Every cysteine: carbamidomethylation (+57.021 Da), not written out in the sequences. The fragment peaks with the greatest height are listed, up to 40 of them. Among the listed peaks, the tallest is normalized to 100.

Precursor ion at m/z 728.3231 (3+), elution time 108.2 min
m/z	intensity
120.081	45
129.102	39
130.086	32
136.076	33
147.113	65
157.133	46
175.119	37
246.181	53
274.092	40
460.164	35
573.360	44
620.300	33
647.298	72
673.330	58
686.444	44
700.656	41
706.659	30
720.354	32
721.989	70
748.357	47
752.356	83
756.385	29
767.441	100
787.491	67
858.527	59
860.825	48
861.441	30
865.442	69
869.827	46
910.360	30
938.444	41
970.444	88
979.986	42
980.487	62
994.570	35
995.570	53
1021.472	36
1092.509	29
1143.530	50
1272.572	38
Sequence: CEVMHGIEDSEATLEVVVK with a calcium ion in place of two protons (+37.947 Da); the site is not settled, uncertain
Peaks accounted for:
ion	m/z
y1	147.113
y2	246.181
y5	573.360
y6	686.444
y7	787.491
y8	858.527
y1-18	129.102
y1-17	130.086
y17-18(2+)	938.444

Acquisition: The sample comes from Homo sapiens. Sample conditions: material: intervertebral disc; extract: 4M guanidine hydrochloride extract, tryptic peptides; fraction: high pH reversed-phase fraction 2. Proteins were subjected to digestion with trypsin. Spectra were recorded on Orbitrap Fusion Lumos using HCD fragmentation.